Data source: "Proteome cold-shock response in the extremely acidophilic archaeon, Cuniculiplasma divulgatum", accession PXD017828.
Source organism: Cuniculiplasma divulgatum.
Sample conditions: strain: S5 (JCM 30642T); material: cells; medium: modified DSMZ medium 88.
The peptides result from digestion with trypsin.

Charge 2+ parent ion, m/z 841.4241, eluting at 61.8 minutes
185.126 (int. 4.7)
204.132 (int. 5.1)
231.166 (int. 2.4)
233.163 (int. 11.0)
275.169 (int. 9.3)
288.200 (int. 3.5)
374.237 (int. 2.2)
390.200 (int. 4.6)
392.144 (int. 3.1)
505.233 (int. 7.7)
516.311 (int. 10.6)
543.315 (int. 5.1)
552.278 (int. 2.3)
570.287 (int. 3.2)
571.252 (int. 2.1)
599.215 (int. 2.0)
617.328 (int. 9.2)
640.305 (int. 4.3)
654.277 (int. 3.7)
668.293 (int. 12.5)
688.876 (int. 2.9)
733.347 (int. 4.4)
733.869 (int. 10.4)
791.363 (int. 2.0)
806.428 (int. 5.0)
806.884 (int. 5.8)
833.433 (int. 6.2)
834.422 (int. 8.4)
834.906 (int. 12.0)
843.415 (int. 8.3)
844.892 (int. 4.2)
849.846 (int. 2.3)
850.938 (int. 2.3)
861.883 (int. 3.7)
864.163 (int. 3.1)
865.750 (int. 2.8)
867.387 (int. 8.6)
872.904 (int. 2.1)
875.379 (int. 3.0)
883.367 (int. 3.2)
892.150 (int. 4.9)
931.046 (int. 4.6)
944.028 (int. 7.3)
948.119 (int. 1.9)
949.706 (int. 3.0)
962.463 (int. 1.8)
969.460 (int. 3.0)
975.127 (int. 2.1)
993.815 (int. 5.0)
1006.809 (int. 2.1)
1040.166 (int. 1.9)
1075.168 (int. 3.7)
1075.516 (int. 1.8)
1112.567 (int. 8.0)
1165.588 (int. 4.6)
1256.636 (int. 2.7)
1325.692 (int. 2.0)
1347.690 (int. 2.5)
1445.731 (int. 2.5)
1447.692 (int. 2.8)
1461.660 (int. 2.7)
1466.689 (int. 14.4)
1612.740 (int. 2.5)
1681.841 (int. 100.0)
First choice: ENINVYTVFPDSGVK
Match confidence: 60%
Fragment assignments: {"1112.567": "y(10)", "1325.692": "y(12)", "570.287": "b(5)", "733.347": "b(6)", "552.278": "b(5)-H2O", "1681.841": "parent"}